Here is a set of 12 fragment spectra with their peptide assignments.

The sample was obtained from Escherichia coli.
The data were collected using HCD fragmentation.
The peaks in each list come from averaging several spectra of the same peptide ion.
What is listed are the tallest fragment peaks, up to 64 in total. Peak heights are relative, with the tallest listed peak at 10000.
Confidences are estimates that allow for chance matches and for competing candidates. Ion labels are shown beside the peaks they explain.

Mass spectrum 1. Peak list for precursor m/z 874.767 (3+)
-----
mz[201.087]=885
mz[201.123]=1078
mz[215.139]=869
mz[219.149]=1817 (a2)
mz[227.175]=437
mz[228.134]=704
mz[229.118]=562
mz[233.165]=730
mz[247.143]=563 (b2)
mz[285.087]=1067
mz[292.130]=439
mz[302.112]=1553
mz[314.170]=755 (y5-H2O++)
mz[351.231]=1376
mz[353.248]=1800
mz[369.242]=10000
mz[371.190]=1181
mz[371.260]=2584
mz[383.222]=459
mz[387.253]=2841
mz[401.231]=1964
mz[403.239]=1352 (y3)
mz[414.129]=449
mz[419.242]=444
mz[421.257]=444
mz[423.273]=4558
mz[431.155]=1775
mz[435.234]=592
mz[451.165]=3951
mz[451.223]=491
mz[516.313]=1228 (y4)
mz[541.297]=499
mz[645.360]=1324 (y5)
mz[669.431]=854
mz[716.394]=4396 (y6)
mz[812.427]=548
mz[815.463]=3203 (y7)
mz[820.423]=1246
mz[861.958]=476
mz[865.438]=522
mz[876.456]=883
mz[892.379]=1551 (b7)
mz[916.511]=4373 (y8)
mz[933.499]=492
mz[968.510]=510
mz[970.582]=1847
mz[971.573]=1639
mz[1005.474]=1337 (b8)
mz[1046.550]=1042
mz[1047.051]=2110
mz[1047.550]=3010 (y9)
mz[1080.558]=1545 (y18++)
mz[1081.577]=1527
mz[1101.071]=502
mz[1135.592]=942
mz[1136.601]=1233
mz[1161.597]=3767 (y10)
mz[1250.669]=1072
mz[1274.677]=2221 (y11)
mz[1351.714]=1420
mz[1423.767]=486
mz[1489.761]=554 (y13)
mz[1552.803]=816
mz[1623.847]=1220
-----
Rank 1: FVDTDQWLQSQLNMTVAEIVER, 99%
Modified residues: none | Explained intensity: 34%

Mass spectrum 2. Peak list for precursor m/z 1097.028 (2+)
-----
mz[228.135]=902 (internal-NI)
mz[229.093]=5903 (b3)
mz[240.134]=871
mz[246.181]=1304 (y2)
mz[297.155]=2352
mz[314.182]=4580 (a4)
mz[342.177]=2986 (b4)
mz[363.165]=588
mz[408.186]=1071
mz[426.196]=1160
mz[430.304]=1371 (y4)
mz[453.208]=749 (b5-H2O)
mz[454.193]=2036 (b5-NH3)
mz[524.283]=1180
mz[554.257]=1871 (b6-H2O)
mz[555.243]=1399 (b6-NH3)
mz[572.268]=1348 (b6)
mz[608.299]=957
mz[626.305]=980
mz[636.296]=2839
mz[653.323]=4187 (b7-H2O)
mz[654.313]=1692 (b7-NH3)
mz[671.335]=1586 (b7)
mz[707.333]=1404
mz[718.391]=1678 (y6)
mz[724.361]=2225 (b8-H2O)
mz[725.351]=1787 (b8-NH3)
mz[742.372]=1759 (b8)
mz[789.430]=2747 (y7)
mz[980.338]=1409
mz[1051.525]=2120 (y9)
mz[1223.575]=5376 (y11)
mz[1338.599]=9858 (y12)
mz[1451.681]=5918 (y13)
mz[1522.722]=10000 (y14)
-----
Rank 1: GGNIETVAIDGDFDAC[Carbamidomethyl]QALVK, 99%
Modified residues: carbamidomethylation on C16 | Explained intensity: 84%

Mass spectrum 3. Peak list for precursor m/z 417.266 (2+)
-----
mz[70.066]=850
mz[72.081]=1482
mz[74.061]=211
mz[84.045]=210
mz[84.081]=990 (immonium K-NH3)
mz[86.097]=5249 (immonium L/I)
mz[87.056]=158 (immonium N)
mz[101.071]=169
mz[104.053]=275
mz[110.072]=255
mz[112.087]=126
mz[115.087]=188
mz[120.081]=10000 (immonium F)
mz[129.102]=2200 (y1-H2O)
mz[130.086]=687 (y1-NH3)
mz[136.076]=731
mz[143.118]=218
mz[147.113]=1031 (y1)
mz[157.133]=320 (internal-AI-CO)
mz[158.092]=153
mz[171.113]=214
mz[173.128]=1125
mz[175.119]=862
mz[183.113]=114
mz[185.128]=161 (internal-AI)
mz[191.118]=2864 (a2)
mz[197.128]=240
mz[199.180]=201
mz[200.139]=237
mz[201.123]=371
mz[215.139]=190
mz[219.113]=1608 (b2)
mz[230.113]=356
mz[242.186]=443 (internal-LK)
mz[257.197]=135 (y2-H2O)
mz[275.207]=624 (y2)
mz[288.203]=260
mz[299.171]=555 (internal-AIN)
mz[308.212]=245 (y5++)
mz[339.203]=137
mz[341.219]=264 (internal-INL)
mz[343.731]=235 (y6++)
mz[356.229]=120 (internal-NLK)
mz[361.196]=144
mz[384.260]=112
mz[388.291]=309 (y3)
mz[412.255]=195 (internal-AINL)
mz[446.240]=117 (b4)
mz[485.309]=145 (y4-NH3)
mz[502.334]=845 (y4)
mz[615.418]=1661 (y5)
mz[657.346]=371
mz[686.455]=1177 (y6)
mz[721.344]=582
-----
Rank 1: FAINLKK, 99%
Modified residues: none | Explained intensity: 76%

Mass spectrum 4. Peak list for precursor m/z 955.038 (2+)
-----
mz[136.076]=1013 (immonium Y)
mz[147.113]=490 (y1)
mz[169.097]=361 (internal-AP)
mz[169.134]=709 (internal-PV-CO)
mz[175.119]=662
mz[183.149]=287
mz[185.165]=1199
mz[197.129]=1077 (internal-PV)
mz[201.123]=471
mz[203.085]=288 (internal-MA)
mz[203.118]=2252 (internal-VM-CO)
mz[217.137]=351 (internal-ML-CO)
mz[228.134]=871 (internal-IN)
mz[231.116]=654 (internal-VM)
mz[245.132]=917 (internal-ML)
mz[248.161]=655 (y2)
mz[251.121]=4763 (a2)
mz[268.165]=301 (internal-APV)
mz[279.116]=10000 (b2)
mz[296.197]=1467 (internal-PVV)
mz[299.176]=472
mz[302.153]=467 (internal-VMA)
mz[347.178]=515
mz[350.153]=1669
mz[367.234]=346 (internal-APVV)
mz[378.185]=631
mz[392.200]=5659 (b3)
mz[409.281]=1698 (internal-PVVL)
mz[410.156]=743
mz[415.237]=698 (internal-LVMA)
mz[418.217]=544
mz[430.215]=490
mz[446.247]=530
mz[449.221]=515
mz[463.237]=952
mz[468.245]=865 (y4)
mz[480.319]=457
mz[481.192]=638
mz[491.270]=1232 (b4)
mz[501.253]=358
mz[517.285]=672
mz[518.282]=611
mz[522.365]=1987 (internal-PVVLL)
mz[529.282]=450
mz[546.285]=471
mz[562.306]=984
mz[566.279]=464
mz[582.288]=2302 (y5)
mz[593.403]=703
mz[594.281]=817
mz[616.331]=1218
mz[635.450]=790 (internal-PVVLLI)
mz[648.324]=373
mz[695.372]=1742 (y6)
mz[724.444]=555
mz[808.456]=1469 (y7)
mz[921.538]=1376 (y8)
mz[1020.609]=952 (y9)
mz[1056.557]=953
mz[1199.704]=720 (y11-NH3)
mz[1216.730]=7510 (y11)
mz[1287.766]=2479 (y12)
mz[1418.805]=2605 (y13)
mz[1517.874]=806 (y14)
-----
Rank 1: FMLVMAPVVLLINGYTK, 99%
Modified residues: none | Explained intensity: 76%

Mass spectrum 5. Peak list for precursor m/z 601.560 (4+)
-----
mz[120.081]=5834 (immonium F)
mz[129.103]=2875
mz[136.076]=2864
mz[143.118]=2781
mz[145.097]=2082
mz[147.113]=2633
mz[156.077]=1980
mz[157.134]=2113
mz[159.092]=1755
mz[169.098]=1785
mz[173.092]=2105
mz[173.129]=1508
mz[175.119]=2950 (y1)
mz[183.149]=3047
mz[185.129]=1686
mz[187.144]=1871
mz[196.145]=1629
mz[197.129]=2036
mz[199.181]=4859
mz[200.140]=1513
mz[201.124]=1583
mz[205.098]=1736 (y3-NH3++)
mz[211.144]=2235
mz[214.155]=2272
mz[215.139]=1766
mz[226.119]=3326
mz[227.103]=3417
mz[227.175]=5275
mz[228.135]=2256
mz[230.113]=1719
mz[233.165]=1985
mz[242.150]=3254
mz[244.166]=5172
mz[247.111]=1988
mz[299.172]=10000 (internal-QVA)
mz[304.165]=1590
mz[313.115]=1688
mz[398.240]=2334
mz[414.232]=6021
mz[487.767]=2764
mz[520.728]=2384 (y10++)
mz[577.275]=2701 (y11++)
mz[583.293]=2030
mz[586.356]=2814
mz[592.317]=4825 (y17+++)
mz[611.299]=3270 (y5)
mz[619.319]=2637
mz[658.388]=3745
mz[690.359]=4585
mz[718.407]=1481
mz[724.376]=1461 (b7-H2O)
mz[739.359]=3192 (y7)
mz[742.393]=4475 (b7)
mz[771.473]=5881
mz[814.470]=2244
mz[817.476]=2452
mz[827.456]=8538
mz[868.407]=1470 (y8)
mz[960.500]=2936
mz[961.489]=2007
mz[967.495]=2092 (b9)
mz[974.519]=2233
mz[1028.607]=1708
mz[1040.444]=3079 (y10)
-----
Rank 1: FSVHSALPQVALLGDEGAANHNR, 90%
Modified residues: none | Explained intensity: 27%

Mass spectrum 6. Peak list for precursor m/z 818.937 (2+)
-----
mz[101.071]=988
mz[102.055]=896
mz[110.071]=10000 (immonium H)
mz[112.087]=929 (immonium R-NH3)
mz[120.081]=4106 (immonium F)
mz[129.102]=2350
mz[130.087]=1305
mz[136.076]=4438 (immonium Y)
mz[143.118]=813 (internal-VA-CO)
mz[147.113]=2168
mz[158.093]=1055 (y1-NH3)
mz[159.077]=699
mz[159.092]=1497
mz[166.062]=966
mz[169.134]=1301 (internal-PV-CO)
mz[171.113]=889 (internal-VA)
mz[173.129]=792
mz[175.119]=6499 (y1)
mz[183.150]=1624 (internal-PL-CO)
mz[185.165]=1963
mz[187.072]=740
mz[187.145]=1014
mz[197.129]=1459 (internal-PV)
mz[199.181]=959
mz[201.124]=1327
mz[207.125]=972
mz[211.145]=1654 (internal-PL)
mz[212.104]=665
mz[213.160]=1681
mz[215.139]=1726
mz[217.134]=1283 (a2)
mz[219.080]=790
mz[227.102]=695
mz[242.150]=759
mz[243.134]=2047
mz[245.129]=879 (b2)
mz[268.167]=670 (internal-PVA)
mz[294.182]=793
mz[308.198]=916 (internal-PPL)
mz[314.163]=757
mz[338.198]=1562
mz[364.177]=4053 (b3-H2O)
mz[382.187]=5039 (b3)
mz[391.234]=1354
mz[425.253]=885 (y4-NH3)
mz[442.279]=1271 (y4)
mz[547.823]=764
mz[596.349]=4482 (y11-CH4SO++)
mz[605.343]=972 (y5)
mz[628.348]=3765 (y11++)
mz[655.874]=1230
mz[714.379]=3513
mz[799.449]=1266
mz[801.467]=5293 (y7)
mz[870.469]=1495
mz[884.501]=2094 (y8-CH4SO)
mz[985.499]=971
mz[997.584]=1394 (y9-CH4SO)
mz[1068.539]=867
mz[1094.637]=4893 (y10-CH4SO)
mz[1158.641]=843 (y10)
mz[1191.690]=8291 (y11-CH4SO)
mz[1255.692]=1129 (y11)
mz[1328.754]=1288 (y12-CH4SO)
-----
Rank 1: FPHPPLM[Oxidation]PVYPVAR, 99%
Modified residues: oxidation on M7 | Explained intensity: 67%

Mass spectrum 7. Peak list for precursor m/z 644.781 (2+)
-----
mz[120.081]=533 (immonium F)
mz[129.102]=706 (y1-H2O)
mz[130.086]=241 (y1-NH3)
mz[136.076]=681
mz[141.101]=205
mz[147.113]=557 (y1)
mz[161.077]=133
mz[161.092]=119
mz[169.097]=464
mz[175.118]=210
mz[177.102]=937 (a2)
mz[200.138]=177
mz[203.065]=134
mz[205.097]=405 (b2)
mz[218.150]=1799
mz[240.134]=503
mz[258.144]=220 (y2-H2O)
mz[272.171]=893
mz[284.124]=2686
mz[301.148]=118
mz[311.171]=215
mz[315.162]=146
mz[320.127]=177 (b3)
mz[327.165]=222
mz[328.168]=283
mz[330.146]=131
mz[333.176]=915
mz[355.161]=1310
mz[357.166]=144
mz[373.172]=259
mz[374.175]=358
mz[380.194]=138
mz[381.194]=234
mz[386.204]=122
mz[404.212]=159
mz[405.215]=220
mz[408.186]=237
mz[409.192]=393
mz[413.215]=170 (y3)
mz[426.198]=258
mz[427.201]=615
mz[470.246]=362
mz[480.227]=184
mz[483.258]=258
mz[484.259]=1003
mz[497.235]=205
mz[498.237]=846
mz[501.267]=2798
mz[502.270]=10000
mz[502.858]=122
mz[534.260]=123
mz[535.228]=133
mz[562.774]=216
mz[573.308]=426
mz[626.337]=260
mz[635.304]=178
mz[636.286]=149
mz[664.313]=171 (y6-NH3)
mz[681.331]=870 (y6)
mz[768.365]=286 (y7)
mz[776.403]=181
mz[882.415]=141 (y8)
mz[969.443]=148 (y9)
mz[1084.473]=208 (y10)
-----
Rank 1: GFDSNSPGNHEK, 90%
Modified residues: none | Explained intensity: 15%

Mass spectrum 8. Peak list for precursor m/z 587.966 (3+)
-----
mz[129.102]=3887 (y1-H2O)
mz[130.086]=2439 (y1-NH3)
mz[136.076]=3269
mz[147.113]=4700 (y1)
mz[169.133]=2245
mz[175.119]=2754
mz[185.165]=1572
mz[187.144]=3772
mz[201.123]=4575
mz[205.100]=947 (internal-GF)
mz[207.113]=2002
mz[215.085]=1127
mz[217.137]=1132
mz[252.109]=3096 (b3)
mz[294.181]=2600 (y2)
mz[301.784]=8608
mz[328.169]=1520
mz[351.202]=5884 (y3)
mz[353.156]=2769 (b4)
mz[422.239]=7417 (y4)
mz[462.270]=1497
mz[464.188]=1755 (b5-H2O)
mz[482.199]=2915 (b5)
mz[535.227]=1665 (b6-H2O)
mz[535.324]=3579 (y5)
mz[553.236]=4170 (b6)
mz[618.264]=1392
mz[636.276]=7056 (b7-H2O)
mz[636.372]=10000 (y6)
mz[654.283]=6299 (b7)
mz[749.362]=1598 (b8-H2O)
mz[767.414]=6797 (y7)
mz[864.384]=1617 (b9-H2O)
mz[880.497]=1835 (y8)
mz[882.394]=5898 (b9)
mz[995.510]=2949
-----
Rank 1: GGHTEATIDLMTLAGFK, 99%
Modified residues: none | Explained intensity: 70%

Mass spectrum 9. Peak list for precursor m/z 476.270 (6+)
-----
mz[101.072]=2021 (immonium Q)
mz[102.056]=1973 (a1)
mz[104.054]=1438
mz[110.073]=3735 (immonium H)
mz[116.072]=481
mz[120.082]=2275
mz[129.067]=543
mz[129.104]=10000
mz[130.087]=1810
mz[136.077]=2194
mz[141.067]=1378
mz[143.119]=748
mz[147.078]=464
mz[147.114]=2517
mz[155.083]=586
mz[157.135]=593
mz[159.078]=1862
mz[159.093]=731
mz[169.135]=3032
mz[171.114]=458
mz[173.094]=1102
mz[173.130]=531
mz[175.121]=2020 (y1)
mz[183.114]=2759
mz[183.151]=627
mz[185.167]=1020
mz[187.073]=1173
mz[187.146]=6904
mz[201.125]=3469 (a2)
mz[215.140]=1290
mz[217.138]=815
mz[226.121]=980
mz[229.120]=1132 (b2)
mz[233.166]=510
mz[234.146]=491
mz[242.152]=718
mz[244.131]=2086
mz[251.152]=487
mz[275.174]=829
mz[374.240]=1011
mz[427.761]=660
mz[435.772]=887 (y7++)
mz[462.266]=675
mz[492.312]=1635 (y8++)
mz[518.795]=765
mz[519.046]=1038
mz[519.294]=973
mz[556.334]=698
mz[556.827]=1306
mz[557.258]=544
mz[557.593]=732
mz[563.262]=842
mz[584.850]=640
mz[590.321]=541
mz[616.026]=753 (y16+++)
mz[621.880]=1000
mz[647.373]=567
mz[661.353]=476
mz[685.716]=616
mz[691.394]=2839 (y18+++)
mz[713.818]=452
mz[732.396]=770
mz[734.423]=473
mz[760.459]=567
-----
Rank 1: EVPVEVKPEVRVEGGQHLNVNVLRR, 90%
Modified residues: none | Explained intensity: 23%

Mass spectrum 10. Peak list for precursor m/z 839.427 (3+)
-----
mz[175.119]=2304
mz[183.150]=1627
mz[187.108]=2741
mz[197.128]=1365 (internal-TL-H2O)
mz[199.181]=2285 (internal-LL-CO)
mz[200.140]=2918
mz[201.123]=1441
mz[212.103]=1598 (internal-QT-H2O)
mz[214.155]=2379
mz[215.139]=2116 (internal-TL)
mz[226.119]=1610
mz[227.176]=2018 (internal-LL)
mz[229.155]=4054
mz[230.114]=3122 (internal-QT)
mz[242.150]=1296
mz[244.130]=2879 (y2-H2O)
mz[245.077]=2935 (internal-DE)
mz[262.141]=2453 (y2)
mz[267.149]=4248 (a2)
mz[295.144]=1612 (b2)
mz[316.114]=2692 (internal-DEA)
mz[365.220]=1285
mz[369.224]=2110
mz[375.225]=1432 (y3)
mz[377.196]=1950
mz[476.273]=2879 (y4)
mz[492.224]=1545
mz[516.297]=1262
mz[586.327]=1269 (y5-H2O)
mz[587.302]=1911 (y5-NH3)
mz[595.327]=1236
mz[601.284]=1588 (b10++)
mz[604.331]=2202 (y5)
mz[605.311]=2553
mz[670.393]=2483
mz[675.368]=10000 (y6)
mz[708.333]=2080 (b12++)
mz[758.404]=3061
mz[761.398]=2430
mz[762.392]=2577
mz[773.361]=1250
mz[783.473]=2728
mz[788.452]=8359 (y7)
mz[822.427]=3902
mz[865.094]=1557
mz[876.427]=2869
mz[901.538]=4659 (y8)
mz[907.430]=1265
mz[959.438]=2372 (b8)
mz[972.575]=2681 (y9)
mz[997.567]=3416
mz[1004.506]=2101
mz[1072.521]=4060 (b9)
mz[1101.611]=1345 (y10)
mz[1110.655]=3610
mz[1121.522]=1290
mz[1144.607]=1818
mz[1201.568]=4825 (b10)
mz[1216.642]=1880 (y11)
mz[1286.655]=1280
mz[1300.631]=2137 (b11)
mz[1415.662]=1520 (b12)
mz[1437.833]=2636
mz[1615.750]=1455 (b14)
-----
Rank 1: FFNEVNHAIEVDEALLAQTLDK, 99%
Modified residues: none | Explained intensity: 55%

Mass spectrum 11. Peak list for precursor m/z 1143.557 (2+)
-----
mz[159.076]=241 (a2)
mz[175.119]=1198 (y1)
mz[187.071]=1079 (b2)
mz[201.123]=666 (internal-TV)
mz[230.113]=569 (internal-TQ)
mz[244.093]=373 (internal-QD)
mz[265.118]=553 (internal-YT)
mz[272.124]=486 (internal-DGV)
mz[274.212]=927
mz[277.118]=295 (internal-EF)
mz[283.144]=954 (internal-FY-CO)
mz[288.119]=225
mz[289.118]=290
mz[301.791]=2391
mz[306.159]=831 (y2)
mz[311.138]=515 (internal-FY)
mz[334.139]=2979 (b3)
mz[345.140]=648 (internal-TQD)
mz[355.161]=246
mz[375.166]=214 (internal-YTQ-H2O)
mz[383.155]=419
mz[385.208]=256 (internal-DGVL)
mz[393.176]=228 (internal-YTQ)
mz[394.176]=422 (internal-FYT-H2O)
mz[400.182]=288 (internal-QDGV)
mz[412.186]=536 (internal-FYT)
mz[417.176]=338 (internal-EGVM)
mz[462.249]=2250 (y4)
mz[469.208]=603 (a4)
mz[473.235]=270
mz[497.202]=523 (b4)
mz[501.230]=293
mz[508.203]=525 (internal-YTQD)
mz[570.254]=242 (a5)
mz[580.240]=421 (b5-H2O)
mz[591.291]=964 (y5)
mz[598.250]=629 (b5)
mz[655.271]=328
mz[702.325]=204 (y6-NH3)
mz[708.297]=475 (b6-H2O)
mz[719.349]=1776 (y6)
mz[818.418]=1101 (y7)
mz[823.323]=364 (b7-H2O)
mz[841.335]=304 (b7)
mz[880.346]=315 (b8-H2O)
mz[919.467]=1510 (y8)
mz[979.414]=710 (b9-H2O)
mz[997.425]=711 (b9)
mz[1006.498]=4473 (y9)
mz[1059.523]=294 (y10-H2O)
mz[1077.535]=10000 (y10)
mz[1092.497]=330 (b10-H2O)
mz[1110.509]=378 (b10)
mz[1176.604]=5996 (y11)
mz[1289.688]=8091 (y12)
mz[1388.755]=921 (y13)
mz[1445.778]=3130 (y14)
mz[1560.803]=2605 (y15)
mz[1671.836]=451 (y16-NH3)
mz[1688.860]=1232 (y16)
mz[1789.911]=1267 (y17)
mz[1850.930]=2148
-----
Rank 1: GEFYTQDGVLVASTVQEGVMR, 99%
Modified residues: none | Explained intensity: 90%

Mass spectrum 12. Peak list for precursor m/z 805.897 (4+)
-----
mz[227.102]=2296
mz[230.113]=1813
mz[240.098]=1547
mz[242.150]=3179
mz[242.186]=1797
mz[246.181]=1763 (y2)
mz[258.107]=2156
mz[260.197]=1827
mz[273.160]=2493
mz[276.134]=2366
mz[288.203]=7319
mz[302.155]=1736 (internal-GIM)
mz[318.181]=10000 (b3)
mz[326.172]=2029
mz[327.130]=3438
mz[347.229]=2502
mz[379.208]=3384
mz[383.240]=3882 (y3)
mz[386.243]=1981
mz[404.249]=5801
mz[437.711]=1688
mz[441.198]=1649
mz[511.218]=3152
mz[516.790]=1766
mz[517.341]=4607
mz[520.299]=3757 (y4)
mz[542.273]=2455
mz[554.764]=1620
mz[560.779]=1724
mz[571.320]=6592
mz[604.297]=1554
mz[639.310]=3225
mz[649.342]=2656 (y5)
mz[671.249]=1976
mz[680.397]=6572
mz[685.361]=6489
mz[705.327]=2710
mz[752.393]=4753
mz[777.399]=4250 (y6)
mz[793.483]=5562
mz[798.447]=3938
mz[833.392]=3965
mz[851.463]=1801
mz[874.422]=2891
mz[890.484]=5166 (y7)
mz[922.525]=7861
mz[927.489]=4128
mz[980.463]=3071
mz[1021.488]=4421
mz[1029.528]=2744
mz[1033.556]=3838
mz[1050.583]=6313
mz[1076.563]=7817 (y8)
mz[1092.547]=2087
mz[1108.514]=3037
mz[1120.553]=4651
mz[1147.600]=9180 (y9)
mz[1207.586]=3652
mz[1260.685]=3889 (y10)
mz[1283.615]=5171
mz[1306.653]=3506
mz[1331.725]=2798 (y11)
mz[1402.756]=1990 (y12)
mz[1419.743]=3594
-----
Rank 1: FGIMLTEMHGTQQDTQAAIAWLQEHHVK, 90%
Modified residues: none | Explained intensity: 25%